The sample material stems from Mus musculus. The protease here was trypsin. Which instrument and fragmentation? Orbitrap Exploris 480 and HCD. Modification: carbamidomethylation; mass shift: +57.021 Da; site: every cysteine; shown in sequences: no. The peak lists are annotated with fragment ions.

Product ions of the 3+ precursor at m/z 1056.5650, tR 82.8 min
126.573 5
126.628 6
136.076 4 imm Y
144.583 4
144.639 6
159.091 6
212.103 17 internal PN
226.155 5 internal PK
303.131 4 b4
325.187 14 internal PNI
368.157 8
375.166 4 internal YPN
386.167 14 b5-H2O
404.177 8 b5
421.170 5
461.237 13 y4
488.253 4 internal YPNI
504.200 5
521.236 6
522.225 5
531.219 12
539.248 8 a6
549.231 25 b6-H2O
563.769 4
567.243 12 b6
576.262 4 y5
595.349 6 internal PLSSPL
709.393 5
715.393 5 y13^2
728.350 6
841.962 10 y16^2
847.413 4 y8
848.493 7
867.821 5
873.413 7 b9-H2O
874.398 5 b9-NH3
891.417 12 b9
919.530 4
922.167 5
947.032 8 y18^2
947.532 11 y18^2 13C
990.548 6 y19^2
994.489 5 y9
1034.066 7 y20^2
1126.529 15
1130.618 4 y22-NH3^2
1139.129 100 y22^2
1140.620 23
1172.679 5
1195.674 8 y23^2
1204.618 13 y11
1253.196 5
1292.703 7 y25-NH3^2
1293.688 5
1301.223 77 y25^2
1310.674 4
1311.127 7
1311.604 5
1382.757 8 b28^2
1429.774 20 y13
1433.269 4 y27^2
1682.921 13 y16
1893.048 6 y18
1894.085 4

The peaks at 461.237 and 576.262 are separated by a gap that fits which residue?
A difference of 115.025 is observed; it matches aspartate (D), residue mass 115.027.

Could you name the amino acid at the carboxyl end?
Lysine, i.e. K.

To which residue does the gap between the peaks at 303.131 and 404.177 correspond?
Gap 101.046: threonine (T), residue mass 101.048.

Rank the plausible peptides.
{"SSGATYPNIPLSSPLPGVPKPIFATVDGQEK": "99%"}

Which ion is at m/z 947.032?
mz=947.032; ion=y18^2; description=the last 18 residues (PLPGVPKPIFATVDGQEK), charge 2+

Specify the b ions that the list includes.
b4, b5, b6, b9 and b28.

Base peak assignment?
The peak at m/z 1139.129 belongs to y22^2, i.e. the last 22 residues (PLSSPLPGVPKPIFATVDGQEK), charge 2+.